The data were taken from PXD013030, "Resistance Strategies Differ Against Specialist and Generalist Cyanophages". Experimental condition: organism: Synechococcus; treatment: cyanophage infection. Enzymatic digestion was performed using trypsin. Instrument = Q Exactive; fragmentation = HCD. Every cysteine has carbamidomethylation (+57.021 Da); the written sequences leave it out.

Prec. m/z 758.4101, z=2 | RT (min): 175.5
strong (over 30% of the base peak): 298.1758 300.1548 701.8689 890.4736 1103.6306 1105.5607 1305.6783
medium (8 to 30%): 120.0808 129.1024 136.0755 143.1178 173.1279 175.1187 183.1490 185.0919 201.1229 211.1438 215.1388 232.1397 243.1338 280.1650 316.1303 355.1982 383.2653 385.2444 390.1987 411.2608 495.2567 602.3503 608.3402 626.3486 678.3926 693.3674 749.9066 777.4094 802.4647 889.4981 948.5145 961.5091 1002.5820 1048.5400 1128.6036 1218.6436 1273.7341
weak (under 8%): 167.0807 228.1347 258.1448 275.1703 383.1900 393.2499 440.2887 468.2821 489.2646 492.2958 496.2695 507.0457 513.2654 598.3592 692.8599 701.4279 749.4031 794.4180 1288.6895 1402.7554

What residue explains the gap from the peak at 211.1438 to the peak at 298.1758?
The distance between the peaks is 87.0320, which fits the residue mass of serine (S), 87.0320.

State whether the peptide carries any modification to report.
Modifications to report: none.

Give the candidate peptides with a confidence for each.
#1 LPSLGSAPDSVFLGR (0.99)

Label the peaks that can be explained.
120.0808 immonium F | 167.0807 internal-PS-H2O | 173.1279 internal-SL-CO | 175.1187 y1 | 183.1490 a2 | 185.0919 internal-PS | 201.1229 internal-SL | 211.1438 b2 | 232.1397 y2 | 258.1448 internal-SLG | 280.1650 b3-H2O | 298.1758 b3 | 355.1982 internal-PSLG | 383.2653 a4 | 393.2499 b4-H2O | 411.2608 b4 | 440.2887 a5 | 468.2821 b5 | 492.2958 y4 | 513.2654 internal-PSLGSA | 598.3592 a7 | 608.3402 b7-H2O | 626.3486 b7 | 678.3926 y6 | 692.8599 y14-H2O(2+) | 693.3674 y14-H2O(2+) M+1 | 701.8689 y14(2+) | 749.4031 precursor-H2O(2+) | 749.9066 precursor-H2O(2+) M+1 | 890.4736 y8 | 961.5091 y9 | 1048.5400 y10 | 1105.5607 y11 | 1218.6436 y12 | 1305.6783 y13